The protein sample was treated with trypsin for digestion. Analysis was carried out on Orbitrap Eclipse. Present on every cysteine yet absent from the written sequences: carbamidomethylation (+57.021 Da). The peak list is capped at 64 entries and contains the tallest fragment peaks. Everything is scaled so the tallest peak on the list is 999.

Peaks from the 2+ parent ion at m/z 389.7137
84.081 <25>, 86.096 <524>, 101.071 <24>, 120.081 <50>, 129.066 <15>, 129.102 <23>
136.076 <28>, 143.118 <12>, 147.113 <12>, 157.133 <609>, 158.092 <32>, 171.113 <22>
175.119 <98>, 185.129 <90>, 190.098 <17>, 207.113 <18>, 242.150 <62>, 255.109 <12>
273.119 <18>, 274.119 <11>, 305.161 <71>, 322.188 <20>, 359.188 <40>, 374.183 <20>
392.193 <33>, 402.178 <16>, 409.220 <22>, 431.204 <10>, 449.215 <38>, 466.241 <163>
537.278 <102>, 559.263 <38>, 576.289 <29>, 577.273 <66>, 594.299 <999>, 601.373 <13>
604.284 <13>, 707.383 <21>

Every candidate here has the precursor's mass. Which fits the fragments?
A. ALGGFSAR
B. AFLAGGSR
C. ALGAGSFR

Option C. Ion types: b and y; matched: 6 for A, 2 for B and 9 for C.

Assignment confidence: 0.99
Identified fragments:
imm. L/I: 86.10
int. GA-CO: 101.07
imm. F: 120.08
int. GA: 129.07
int. LG-CO: 143.12
a2: 157.13
y1-NH3: 158.09
int. LG: 171.11
y1: 175.12
b2: 185.13
b3: 242.15
int. GAGS: 273.12
y2-NH3: 305.16
y2: 322.19
y3-NH3: 392.19
y3: 409.22
y4-NH3: 449.22
y4: 466.24
y5: 537.28
y6-H2O: 576.29
y6-NH3: 577.27
y6: 594.30
y7: 707.38